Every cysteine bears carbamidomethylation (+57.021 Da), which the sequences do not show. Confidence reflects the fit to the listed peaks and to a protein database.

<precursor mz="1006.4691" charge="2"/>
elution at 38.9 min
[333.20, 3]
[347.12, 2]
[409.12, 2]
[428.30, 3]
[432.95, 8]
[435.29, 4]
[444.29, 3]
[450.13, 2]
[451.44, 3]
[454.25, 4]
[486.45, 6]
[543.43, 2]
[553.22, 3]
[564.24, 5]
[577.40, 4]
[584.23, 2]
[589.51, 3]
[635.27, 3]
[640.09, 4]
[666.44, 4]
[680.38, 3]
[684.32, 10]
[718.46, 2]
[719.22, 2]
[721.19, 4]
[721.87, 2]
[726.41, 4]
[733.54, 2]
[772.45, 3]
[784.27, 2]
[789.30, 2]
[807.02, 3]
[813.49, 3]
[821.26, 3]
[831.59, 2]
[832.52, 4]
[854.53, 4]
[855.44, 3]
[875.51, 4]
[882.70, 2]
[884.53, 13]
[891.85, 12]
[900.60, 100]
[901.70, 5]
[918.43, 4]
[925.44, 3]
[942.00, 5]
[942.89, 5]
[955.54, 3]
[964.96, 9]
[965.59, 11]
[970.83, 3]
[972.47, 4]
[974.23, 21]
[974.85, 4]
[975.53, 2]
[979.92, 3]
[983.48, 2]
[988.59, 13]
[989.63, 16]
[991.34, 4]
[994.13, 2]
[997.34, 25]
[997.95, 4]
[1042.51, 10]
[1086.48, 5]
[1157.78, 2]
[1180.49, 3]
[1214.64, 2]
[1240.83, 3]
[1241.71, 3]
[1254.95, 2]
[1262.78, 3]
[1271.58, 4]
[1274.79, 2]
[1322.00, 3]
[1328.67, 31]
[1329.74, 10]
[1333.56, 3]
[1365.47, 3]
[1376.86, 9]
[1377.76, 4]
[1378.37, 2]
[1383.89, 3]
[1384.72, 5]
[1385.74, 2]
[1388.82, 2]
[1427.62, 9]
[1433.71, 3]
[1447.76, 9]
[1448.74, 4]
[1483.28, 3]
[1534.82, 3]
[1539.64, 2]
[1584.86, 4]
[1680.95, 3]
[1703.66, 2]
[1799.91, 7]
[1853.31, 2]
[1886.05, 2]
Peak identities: 333.20 y3+ +ADK, 884.53 y7+, 955.54 y8+ +A, 1042.51 y9+ +S, 1271.58 y11+ +NN(deam), 1328.67 y12+ +G, 1427.62 y13+ +V, 1799.91 y17+, 900.60 y17++, 684.32 b7+, 543.43 y5-H2O+, 666.44 b7-H2O+, 1274.79 b13-NH3+, 1433.71 b14-H2O+, 997.34 precursor-H2O++, 1329.74 y12+ isotope
Best candidate: IVPTSSVGNN(deam)SAYCEVADK (confidence 95%)
PTMs: deamidation on N10
Monoisotopic mass: 2010.9204 Da
Mass error: +1.6 ppm
Explained intensity: 41%
Bond coverage: 8 of 18
Neutral mass: 2010.924 Da
Stretches of unproven order: I1-V2, P3-S6, N9-N10, Y13-V16, A17-K19

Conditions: The sample derives from Cutibacterium granulosum DSM 20700. Proteins were digested with trypsin. Spectra from Orbitrap Fusion Lumos, fragmentation method CID. MS2 resolution: low (0.5 m/z tolerance).